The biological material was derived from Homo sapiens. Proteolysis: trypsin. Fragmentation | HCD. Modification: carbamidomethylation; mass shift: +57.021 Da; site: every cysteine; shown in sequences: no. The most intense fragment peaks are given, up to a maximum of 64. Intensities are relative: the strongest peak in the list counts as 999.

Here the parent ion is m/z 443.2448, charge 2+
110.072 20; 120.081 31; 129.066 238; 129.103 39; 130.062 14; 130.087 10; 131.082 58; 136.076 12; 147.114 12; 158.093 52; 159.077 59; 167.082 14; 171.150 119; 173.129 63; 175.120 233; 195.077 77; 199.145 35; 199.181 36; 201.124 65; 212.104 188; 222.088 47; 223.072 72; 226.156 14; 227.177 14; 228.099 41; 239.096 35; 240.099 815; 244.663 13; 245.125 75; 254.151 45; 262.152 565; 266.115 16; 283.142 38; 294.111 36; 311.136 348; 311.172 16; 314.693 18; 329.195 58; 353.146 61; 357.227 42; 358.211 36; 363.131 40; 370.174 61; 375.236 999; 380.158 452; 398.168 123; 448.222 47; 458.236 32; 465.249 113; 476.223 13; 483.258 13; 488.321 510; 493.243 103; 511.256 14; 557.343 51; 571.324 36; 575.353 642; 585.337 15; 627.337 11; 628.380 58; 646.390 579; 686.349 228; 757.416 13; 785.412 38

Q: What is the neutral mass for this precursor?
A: In daltons, 884.475, from (m/z − 1.00728) × 2.

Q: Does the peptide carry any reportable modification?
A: Yep: cyclisation to pyroglutamate on the N-terminus.

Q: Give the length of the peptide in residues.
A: It contains 8 residues.

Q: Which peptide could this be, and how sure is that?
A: [-17.0265]-QQASIISR
Posterior probability: 0.99

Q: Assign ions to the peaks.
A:
int(AS-CO)	131.08
y_1-NH3	158.09
int(AS)	159.08
int(SI-CO)	173.13
y_1	175.12
int(II-CO)	199.18
int(SI)	201.12
a_2	212.10
b_2-H2O	222.09
b_2-NH3	223.07
int(II)	227.18
b_2	240.10
y_4^2+	244.66
y_2-NH3	245.13
y_2	262.15
a_3	283.14
b_3-NH3	294.11
b_3	311.14
y_6-H2O^2+	314.69
y_3-H2O	357.23
y_3-NH3	358.21
a_4	370.17
y_3	375.24
b_4-H2O	380.16
b_4	398.17
a_5	483.26
y_4	488.32
b_5-H2O	493.24
b_5	511.26
y_5-H2O	557.34
y_5	575.35
y_6-H2O	628.38
y_6	646.39
y_7-NH3	757.42

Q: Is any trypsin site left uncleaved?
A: No missed sites.

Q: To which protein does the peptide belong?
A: Intraflagellar transport protein 81 homolog (IFT81, Q8WYA0), residues 346 to 353.

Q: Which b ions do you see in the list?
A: b2, b3, b4 and b5.